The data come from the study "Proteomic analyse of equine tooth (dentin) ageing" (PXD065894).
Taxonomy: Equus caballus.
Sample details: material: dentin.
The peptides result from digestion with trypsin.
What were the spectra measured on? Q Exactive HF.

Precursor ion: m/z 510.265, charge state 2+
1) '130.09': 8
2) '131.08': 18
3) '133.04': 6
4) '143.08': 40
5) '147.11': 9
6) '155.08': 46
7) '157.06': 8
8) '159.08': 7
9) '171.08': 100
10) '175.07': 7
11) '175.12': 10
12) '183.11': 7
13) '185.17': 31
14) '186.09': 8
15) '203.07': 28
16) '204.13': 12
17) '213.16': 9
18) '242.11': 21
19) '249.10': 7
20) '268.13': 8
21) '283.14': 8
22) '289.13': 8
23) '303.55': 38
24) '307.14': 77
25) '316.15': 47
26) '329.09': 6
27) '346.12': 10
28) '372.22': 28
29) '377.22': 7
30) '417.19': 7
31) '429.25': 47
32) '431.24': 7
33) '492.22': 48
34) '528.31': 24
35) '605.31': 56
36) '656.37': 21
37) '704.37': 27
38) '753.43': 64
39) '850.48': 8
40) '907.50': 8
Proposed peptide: SDIVIGQC(+57.02)K
Reliability: 99%
Modifications: carbamidomethylation on C8
Formula: C42H74N12O15S
Theoretical neutral mass: 1018.5117 Da
Intensity explained: 36%
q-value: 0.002
Protein match: Histidine-rich glycoprotein (hrg, A0A915VF08)
Protein positions: 101-109
Taxon: Equus caballus
Observed mass: 1018.515 Da
Order not fixed by the main ion series: S1-D2, G6-Q7
Assignments: 307.14 is y(2) | 605.31 is y(5) | 492.22 is y(4) | 316.15 is b(3) | 203.07 is b(2) | 704.37 is y(6) | 346.12 is internal GQC(+57.02) | 147.11 is y(1) | 130.09 is y(1)-NH3 | 289.13 is y(2)-H2O | 417.19 is y(3)-H2O | 175.07 is a(2) | 133.04 is imm C(cam)